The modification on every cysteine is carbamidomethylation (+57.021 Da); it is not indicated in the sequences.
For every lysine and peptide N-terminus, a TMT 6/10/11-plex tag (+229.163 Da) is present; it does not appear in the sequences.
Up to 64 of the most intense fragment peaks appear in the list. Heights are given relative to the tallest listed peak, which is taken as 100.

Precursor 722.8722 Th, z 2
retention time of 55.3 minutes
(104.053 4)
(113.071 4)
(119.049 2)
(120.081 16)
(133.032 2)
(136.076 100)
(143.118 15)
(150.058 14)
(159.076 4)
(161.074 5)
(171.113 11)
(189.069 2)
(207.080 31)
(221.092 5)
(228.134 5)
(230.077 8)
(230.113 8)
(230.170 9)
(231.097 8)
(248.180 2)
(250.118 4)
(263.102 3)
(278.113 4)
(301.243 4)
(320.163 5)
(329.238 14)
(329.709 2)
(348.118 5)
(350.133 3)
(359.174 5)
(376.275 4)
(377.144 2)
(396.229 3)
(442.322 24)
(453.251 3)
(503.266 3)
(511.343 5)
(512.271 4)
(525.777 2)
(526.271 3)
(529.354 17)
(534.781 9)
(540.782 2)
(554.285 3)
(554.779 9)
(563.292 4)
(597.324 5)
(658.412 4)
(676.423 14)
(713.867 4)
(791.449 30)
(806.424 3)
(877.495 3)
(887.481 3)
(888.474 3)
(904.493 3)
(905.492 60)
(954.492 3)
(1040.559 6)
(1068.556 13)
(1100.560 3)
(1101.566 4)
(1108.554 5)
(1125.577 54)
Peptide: VISFDNYGIGM
Confidence: firm
Mods: only the fixed ones
Calculated mass: 1443.7271 Da
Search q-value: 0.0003
Precursor neutral mass: 1443.730 Da
Stretches of unproven order: none
Interpreted peaks: 104.053 [M immonium]; 120.081 [F immonium]; 136.076 [Y immonium]; 143.118 [int. GI-CO]; 150.058 [y1]; 171.113 [int. GI]; 189.069 [y2-H2O]; 207.080 [y2]; 221.092 [int. YG]; 228.134 [int. GIG]; 230.077 [int. DN]; 230.170 [whole tag]; 250.118 [int. NY-CO]; 263.102 [int. FD]; 278.113 [int. NY]; 301.243 [a1]; 320.163 [y3]; 329.238 [b1]; 350.133 [int. SFD]; 359.174 [y4-H2O]; 377.144 [int. FDN]; 442.322 [b2]; 511.343 [b3-H2O]; 529.354 [b3]; 658.412 [b4-H2O]; 676.423 [b4]; 713.867 [precursor-H2O^2]; 791.449 [b5]; 877.495 [a6]; 887.481 [b6-H2O]; 888.474 [b6-NH3]; 905.492 [b6]; 1040.559 [a7]; 1068.556 [b7]; 1108.554 [b8-NH3]; 1125.577 [b8]

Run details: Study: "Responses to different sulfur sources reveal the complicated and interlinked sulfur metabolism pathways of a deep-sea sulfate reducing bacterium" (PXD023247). The sample was obtained from Oceanidesulfovibrio marinus. The sample: run type: fraction series; strain: CS1; material: cells. Enzyme: trypsin. The measurements used Q Exactive Plus as the mass spectrometer and HCD for fragmentation.